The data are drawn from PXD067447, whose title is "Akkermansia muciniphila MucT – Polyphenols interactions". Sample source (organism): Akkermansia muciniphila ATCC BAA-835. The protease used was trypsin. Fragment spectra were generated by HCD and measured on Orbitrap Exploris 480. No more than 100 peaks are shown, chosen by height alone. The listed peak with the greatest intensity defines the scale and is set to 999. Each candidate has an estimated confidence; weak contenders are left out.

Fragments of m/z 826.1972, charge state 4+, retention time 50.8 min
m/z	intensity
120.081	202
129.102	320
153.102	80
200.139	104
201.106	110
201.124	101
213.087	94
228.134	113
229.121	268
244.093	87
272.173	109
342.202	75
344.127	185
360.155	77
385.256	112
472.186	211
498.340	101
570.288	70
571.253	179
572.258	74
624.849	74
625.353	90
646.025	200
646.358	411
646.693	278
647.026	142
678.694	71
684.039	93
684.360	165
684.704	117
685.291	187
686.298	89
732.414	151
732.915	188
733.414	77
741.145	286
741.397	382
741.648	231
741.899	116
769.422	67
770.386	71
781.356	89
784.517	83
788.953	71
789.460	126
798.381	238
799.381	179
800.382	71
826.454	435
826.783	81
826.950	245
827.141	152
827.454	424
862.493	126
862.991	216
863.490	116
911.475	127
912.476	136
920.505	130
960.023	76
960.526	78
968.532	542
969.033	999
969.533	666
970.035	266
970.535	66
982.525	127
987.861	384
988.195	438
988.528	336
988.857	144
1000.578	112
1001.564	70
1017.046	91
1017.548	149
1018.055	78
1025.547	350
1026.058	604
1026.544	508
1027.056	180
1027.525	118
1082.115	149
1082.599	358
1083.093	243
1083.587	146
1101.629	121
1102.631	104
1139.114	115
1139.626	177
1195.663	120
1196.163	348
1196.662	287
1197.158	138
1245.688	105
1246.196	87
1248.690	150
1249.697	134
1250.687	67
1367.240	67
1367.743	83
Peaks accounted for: y2 +PR 272.173, y3 +L 385.256, y4 +I 498.340, y7 +TGK 784.517, y9 +SE 1000.578, y10 +T 1101.629, y11 +F 1248.690, y11++ 624.849, y13++ +SK 732.414, y14++ +L 788.953, y15++ +F 862.493, y17++ +PD 968.532, y17+++ 646.025, y18++ +N 1025.547, y18+++ 684.039, y21++ +NLL 1195.663, b2 +LD 229.121, b3 +I 342.202, b5 +PM 570.288, b18++ 1027.525, y17-NH3++ 960.023, y18-NH3++ 1017.046, a2 201.124, int PMD 344.127, int PDF 360.155, int PMDQ 472.186, int PMDQV 571.253, immonium F 120.081, int PMDQV M+1 572.258, y11++ M+1 625.353, y17+++ M+1 646.358, y17+++ M+2 646.693, y17+++ M+3 647.026, y13++ M+1 732.915, y13++ M+2 733.414, y14++ M+1 789.460, y15++ M+1 862.991, y15++ M+2 863.490, y17-NH3++ M+1 960.526, y17++ M+1 969.033, y17++ M+2 969.533, y17++ M+3 970.035, y18-NH3++ M+1 1017.548, y18-NH3++ M+2 1018.055, y10 M+1 1102.631, y11 M+1 1249.697
Top candidate: LDIPMDQVNLLNPDFLSKFTSETGKILPR 99%
Mods: none
Precursor error: +5.1 ppm
Species: Akkermansia muciniphila
Precursor neutral mass: 3300.760 Da
Order taken from the database: L1-D2, P4-M5, D6-V8, N9-L11, P13-D14, S17-K18, S21-E22, T23-K25, P28-R29